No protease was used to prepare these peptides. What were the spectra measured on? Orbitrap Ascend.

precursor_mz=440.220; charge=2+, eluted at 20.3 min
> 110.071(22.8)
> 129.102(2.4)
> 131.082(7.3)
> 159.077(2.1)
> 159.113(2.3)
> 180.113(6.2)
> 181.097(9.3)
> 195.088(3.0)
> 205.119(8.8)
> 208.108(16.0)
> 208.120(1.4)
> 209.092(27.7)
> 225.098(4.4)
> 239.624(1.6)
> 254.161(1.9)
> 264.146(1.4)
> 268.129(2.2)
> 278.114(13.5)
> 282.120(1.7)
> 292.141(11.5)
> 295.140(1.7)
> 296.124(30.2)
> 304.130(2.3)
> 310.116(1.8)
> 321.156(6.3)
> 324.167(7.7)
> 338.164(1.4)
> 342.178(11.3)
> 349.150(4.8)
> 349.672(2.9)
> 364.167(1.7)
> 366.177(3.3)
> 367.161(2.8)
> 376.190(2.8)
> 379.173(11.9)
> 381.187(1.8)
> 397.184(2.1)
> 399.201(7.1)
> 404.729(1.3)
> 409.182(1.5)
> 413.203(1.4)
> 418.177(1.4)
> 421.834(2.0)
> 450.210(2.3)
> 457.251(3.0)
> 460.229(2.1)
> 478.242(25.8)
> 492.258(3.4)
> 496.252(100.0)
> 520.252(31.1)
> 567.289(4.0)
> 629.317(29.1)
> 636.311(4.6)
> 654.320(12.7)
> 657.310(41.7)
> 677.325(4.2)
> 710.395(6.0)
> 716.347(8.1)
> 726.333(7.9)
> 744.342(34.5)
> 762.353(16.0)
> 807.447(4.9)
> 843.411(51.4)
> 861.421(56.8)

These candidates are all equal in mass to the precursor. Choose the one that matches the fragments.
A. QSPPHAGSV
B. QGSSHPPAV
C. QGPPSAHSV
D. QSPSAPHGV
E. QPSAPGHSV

E, i.e. QPSAPGHSV.

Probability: 0.99
Peak labels:
110.071 imm. H
131.082 internal-SA-CO
159.077 internal-SA
195.088 internal-GH
205.119 y2
208.108 b2-H2O
209.092 b2-NH3
225.098 internal-HS
239.624 y5-H2O^2
282.120 internal-GHS
292.141 internal-PGH
295.140 b3-H2O
296.124 b3-NH3
324.167 y3-H2O
338.164 b7^2
342.178 y3
366.177 b4-H2O
367.161 b4-NH3
376.190 y8^2
379.173 internal-PGHS
381.187 y4-H2O
399.201 y4
478.242 y5-H2O
496.252 y5
520.252 b6-H2O
567.289 y6
636.311 y7-H2O
654.320 y7
657.310 b7-H2O
744.342 b8-H2O
762.353 b8